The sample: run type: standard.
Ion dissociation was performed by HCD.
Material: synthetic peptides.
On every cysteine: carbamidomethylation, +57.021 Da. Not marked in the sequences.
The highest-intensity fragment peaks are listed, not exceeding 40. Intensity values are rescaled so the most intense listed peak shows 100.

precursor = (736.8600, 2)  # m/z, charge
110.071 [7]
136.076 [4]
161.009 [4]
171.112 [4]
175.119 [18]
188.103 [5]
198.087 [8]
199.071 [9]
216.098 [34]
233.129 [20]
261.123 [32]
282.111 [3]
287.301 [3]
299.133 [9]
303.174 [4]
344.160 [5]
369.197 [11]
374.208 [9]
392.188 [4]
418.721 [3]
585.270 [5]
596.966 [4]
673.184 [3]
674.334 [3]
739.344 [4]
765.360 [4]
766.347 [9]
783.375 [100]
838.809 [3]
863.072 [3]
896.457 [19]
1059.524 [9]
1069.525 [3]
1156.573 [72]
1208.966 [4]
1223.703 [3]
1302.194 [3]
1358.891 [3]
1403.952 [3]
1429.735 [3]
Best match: NTTPYLPTSEGHR
Conf.: 99%
PTMs: none
Chemical formula: C63H97N19O22
Monoisotopic mass: 1471.7056 Da
Precursor neutral mass: 1471.705 Da
Assigned peaks: 175.119 [y1], 369.197 [y3], 585.270 [y5], 783.375 [y7], 392.188 [y7++], 896.457 [y8], 1059.524 [y9], 1156.573 [y10], 216.098 [b2], 765.360 [y7-H2O], 766.347 [y7-NH3], 198.087 [b2-H2O], 199.071 [b2-NH3], 299.133 [b3-H2O], 188.103 [a2], 233.129 [internal PY-CO], 261.123 [internal PY], 374.208 [internal PYL], 110.071 [imm H], 136.076 [imm Y]